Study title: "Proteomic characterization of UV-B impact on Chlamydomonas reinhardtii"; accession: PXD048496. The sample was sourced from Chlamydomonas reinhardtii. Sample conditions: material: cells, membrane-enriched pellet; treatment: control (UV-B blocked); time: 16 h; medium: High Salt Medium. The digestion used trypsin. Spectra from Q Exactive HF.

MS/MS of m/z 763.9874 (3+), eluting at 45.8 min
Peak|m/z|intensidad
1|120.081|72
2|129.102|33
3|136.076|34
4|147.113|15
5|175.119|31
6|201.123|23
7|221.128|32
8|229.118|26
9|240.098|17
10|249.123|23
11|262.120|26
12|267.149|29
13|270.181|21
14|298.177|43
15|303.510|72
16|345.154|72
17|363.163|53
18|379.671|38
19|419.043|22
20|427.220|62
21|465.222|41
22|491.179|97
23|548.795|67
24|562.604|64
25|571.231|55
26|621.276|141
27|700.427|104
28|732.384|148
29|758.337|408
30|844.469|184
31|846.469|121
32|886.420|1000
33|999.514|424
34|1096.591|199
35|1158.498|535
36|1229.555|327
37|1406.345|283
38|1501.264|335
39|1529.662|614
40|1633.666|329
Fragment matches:
| m/z | ion |
|---|---|
| 175.119 | y1 +R |
| 621.276 | y5 |
| 758.337 | y6 +H |
| 379.671 | y6^2 |
| 1158.498 | y10 |
| 1229.555 | y11 +A |
| 1633.666 | y15 |
| 262.120 | b3 +GGF |
| 363.163 | b4 +T |
| 571.231 | y10-NH3^2 |
| 345.154 | b4-H2O |
| 120.081 | immonium F |
Interpretation: GGFTFFSSDDADDAVHC(cam)QGTR - 0.90
Mods: carbamidomethylation on C17
Calculated monoisotopic mass: 2288.9393 Da
Error: +0.5 ppm
Explained intensity: 34%
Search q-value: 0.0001
Source protein: Uncharacterized protein (CHLRE_07g321400v5, A0A2K3DJ22)
Precursor neutral mass: 2288.940 Da
Residues the ladder does not order: G1-F3, S7-D10, D12-V15, C17-T20